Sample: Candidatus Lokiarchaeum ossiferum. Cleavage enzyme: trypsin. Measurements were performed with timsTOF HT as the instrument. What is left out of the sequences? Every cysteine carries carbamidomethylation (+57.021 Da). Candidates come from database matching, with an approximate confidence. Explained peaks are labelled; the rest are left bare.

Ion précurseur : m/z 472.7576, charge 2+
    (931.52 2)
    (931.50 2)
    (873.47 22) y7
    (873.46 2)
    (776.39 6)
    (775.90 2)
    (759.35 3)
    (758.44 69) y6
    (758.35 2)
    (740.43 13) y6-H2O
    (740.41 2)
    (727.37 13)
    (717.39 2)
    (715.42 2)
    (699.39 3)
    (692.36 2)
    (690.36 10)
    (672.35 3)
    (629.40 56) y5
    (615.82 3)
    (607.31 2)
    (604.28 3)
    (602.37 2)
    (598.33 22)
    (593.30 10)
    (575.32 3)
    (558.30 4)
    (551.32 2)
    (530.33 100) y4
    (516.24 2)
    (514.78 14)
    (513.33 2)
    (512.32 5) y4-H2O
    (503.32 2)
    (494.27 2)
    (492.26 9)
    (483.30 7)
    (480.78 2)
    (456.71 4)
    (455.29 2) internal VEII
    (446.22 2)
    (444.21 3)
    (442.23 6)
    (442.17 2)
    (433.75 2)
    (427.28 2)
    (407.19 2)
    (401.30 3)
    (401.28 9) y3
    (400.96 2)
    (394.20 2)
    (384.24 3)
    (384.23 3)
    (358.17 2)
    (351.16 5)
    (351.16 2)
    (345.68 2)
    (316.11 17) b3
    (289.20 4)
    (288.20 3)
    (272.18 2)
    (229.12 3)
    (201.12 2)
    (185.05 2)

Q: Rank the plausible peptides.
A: ADEVEIIR, high

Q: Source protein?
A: 3-isopropylmalate dehydratase large subunit (NEF87_000074, A0ABY6HMI2), residues 474 to 481.

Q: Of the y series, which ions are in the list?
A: y3, y4, y5, y6 and y7.